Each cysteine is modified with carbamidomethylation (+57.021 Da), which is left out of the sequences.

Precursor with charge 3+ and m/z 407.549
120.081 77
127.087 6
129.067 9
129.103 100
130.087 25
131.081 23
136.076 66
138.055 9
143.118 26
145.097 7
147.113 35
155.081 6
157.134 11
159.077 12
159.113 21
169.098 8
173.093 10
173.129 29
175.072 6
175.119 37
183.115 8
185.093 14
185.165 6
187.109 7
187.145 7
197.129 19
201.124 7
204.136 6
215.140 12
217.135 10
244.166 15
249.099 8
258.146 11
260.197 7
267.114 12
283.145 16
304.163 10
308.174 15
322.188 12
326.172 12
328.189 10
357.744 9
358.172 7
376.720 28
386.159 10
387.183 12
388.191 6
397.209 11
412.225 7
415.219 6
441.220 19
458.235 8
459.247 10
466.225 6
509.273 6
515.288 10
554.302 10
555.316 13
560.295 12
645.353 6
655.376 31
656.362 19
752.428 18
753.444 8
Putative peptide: GTYFPPGKEPK
Certainty: secure, 99%
Explained intensity: 44%
Cleavages seen: 6 of 10
Protein's organism: Homo sapiens
Identified fragments:
120.081 77 immonium F
127.087 6 ?
129.067 9 ?
129.103 100 y(1)-H2O+
130.087 25 y(1)-NH3+
131.081 23 a(2)+
136.076 66 immonium Y
138.055 9 ?
143.118 26 ?
145.097 7 ?
147.113 35 y(1)+
155.081 6 ?
157.134 11 ?
159.077 12 b(2)+
159.113 21 ?
169.098 8 ?
173.093 10 ?
173.129 29 ?
175.072 6 ?
175.119 37 ?
183.115 8 ?
185.093 14 ?
185.165 6 ?
187.109 7 y(3)++
187.145 7 ?
197.129 19 ?
201.124 7 ?
204.136 6 ?
215.140 12 ?
217.135 10 ?
244.166 15 y(2)+
249.099 8 ?
258.146 11 ?
260.197 7 ?
267.114 12 ?
283.145 16 ?
304.163 10 ?
308.174 15 ?
322.188 12 ?
326.172 12 ?
328.189 10 y(6)++
357.744 9 ?
358.172 7 ?
376.720 28 y(7)++
386.159 10 ?
387.183 12 ?
388.191 6 ?
397.209 11 ?
412.225 7 ?
415.219 6 ?
441.220 19 ?
458.235 8 ?
459.247 10 ?
466.225 6 ?
509.273 6 PPGKE internal
515.288 10 ?
554.302 10 ?
555.316 13 ?
560.295 12 ?
645.353 6 ?
655.376 31 y(6)+
656.362 19 ?
752.428 18 y(7)+
753.444 8 ?

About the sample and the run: This sample is of Homo sapiens origin. Recorded for this sample: strain: A375; material: cell lysate; genotype: empty vector; extract: anti-Flag immunoprecipitation. For digestion, trypsin was used. Run on LTQ Orbitrap, fragmented with HCD.